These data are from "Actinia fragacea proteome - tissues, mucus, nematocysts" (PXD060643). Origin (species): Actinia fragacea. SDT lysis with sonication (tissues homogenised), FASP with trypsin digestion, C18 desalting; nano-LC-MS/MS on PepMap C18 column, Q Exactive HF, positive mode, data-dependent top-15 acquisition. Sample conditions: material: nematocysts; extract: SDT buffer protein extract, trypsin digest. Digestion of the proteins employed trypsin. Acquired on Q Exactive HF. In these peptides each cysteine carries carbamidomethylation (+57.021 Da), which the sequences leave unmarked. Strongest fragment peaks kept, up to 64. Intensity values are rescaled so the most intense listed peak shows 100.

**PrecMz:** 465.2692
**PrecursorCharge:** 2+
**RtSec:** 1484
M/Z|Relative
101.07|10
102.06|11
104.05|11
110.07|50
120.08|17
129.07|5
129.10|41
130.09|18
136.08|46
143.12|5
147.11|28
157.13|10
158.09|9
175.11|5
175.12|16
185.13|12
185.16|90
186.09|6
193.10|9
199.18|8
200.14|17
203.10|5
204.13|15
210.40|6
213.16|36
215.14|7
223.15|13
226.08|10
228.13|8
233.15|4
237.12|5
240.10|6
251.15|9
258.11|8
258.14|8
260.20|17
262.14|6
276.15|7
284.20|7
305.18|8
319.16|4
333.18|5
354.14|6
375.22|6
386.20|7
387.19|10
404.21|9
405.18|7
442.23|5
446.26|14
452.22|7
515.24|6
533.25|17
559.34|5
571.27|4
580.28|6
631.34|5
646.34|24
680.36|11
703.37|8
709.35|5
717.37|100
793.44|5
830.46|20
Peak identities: imm Q = 101.07, imm E = 102.06, y1-18 = 129.10, y1-17 = 130.09, y1 = 147.11, int. LA-28 = 157.13, int. LA = 185.13, a2 = 185.16, b2 = 213.16, int. EQ-18 = 240.10, int. EQ = 258.11, y2-18 = 258.14, y2 = 276.15, b3 = 284.20, y3-18 = 386.20, y3-17 = 387.19, y3 = 404.21, int. ALEQ = 442.23, y4-18 = 515.24, y4 = 533.25, y5 = 646.34, y6 = 717.37, y7 = 830.46
Proposed sequence: VLALEQEK [99%]
Calculated monoisotopic mass: 928.5229 Da
Mass error: +1.0 ppm
Share of listed intensity explained: 54%
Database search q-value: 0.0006
Source protein: peptidylprolyl isomerase (LOC116308236, A0A6P8J4C0)
Order taken from the database: none